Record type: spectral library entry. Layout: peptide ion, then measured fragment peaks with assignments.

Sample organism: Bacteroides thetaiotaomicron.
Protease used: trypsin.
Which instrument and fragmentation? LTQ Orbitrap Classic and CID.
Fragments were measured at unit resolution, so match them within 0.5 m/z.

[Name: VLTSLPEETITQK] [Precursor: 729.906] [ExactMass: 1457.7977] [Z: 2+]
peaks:
376.22 (41) "y3"
383.18 (27) "b4-H2O"
395.15 (21)
401.18 (21) "b4"
468.31 (13)
469.31 (17)
473.33 (11)
478.27 (45)
486.38 (31) "a5"
489.36 (14)
496.37 (165) "b5-H2O"
514.26 (175) "b5"
529.73 (21) "y9 2+"
590.55 (10)
606.07 (16)
614.98 (17)
623.94 (115) "y11 2+"
625.22 (11)
678.57 (12)
698.39 (14)
699.17 (18)
707.19 (18)
708.12 (11)
711.54 (25)
712.19 (100)
719.41 (12)
720.30 (62)
721.06 (339) "precursor-H2O 2+"
722.17 (11)
848.49 (11)
927.53 (20)
945.51 (1000) "y8"
946.62 (40) "y8 M+1"
952.44 (13)
970.54 (10) "b9"
1057.69 (12)
1058.72 (43) "y9"
1065.45 (29) "b10-H2O"
1083.60 (21) "b10"
1145.61 (47) "y10"
1246.63 (53) "y11"
Confidence: 0.99

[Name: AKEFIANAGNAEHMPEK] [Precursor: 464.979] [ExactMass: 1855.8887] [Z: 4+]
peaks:
185.12 (30)
258.92 (38)
281.34 (321)
294.43 (28)
295.29 (114) "b5 2+"
308.46 (34)
316.87 (297)
330.86 (126) "b6 2+"
362.02 (38)
373.71 (45)
379.02 (40)
387.72 (44)
394.43 (28)
400.12 (459) "y11 3+"
409.53 (68)
412.06 (43)
414.57 (63)
417.94 (181)
421.54 (42)
423.63 (442) "b8 2+ or y12 3+"
433.27 (37)
434.11 (26)
443.23 (60)
444.26 (30)
446.63 (53)
447.62 (35)
450.54 (29)
452.26 (28)
453.53 (51)
455.71 (141)
456.51 (155)
458.64 (39)
476.38 (26) "b4"
478.56 (57)
506.96 (913) "y9 2+"
507.93 (33)
510.47 (29)
542.47 (430) "y10 2+"
543.44 (24)
547.28 (107)
558.78 (28)
565.03 (33)
565.83 (28)
571.34 (29)
576.33 (29)
579.72 (26)
589.39 (172) "b5"
590.69 (146)
591.52 (55)
599.56 (1000) "y11 2+"
600.45 (83)
617.61 (37)
626.62 (471)
635.13 (274) "y12 2+"
635.94 (32)
640.48 (41)
660.38 (116) "b6"
661.30 (57) "b6 M+1"
700.02 (31)
702.54 (25)
715.66 (28)
716.52 (68)
717.57 (47)
744.46 (41)
Confidence: 0.99

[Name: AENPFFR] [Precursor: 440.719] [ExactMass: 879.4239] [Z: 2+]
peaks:
173.06 (69) "a2"
175.19 (119) "y1"
201.02 (246) "b2"
205.24 (69)
252.30 (59)
272.31 (72)
277.02 (67)
283.30 (107)
285.99 (90)
293.11 (60)
311.16 (428)
315.28 (106) "b3"
320.49 (73)
321.63 (92)
327.17 (63)
340.75 (509) "y5 2+"
354.31 (67)
376.25 (76)
382.92 (86)
385.29 (69)
393.81 (77)
395.43 (62)
397.87 (95)
401.72 (67)
405.03 (88)
409.33 (69)
410.30 (122)
411.68 (86)
412.34 (98) "b4"
417.56 (69)
419.55 (59)
420.91 (460)
422.36 (362)
423.37 (86)
425.50 (184)
428.61 (177)
431.00 (502)
431.90 (322)
434.09 (183)
461.48 (71)
466.83 (143)
500.58 (135)
510.38 (71)
515.02 (85)
517.01 (102)
531.29 (203)
543.95 (151)
566.32 (668) "y4"
574.40 (164)
575.40 (320)
596.23 (75)
602.54 (81)
603.71 (103)
627.31 (61)
650.53 (80)
651.43 (97)
673.54 (73)
674.42 (190)
675.50 (69)
680.49 (1000) "y5"
699.51 (115)
706.44 (62) "b6"
731.47 (122)
820.52 (73)
Confidence: 0.90